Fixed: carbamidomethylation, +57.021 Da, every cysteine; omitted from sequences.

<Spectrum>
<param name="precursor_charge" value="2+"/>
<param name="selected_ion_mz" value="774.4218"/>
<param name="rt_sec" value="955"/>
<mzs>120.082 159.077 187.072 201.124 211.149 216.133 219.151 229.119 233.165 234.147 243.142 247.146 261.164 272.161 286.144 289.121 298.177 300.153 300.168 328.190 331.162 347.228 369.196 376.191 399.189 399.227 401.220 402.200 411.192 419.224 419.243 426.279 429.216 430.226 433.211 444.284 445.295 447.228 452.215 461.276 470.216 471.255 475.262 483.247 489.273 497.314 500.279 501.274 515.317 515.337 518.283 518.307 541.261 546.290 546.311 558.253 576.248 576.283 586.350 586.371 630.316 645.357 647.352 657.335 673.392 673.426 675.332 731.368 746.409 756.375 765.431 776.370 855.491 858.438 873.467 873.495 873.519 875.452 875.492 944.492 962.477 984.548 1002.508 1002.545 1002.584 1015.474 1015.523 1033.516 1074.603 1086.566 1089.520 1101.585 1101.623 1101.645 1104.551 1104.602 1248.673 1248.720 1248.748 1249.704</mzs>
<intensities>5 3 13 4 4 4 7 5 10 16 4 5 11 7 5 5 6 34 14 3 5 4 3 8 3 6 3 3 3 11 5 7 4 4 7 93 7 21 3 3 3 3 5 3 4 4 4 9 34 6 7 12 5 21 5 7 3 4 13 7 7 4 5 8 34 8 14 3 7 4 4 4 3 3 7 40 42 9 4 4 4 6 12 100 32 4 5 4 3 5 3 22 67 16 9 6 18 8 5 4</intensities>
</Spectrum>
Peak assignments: 120.082 is immonium F, 159.077 is a2, 187.072 is b2, 201.124 is int VT, 216.133 is y2-H2O, 229.119 is int VE, 234.147 is y2, 272.161 is a3, 298.177 is int PLS, 300.153 is b3, 328.190 is y7-H2O++, 331.162 is int TSAA, 347.228 is y3, 426.279 is y4-H2O, 429.216 is b4-H2O, 444.284 is y4, 447.228 is b4, 497.314 is y5-H2O, 515.317 is y5, 546.290 is b5, 586.350 is y6, 657.335 is b6-H2O, 673.392 is y7, 675.332 is b6, 855.491 is y9-H2O, 873.495 is y9, 875.452 is b8, 962.477 is b9, 984.548 is y10-H2O, 1002.545 is y10, 1015.523 is b10-H2O, 1033.516 is b10, 1086.566 is b11-H2O, 1101.623 is y11, 1104.551 is b11, 1248.673 is y12
Best match: GELFVEVTSAAPLSK, 99%
Mods: none
Molecular formula: C70H114N16O23
Monoisotopic mass: 1546.8243 Da
Matched intensity: 59%
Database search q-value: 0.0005
Residues the ladder does not order: G1-E2, V7-T8, S14-K15

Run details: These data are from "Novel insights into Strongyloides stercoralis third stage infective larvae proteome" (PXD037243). Sample organism: Strongyloides stercoralis. 10,000 iL3 lysed in RapiGest/TEAB with sonication; reduced (TCEP), alkylated (iodoacetamide), trypsin-digested, C18 cleanup. Micro-LC (Halo C18) and nano-LC (PepMap C18) with TripleTOF 5600+ DDA; searched with ProteinPilot/Mascot against S. stercoralis UniProt. Sample conditions: material: infective third-stage larvae (iL3); time: 3 days agar plate culture; extract: RapiGest SF in TEAB lysate, tryptic digest. The proteins underwent trypsin digestion. Instrument used: TripleTOF 5600.